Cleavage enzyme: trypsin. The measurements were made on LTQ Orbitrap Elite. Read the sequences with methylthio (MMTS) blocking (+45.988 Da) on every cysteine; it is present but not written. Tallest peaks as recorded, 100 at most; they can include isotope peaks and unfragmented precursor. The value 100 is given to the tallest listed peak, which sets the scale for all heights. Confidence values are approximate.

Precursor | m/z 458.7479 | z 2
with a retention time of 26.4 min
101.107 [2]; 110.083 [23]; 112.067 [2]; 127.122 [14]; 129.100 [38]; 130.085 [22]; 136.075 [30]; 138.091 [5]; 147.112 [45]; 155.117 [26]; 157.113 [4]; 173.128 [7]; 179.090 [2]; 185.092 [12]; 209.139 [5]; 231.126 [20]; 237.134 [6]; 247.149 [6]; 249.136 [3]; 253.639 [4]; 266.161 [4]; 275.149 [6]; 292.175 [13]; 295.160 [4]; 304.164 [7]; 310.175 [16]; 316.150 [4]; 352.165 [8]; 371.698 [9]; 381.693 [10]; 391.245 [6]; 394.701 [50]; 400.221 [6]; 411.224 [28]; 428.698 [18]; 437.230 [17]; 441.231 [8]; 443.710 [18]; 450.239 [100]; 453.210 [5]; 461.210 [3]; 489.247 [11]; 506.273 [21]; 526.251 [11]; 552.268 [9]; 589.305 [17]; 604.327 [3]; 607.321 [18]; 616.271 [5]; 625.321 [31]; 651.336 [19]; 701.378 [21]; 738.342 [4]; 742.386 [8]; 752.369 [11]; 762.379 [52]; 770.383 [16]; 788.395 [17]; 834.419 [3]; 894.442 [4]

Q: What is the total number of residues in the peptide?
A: Peptide length = 7 residues.

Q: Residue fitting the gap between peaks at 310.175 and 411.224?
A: Between the peaks lies a gap of 101.049, matching threonine (T), for which the residue mass is 101.048.

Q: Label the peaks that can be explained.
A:
147.112 y1 +K
310.175 y2 +Y
411.224 y3 +T
526.251 y4 +D
625.321 y5 +V
762.379 y6 +H
381.693 y6++
155.117 b1 +[Delta:H(2)C(2)]-K
292.175 b2 +H
391.245 b3 +V
506.273 b4 +D
253.639 b4++
607.321 b5 +T
304.164 b5++
770.383 b6 +Y
130.085 y1-NH3
275.149 b2-NH3
489.247 b4-NH3
589.305 b5-H2O
295.160 b5-H2O++
752.369 b6-H2O
127.122 a1
742.386 a6
450.239 p-NH3++
209.139 internal HV-CO
237.134 internal HV
316.150 internal VDT
453.210 internal HVDT
101.107 immonium K
136.075 immonium Y

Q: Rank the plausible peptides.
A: [Delta:H(2)C(2)]-KHVDTYK (prob. 90%)

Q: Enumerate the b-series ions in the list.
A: b1, b2, b3, b4, b5 and b6.

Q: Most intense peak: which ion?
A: The peak at m/z 450.239 is assigned to p-NH3++, which represents the whole peptide after loss of ammonia.

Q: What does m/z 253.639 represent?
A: What appears at m/z 253.639 is b4++, namely the first 4 residues (KHVD), charge 2+.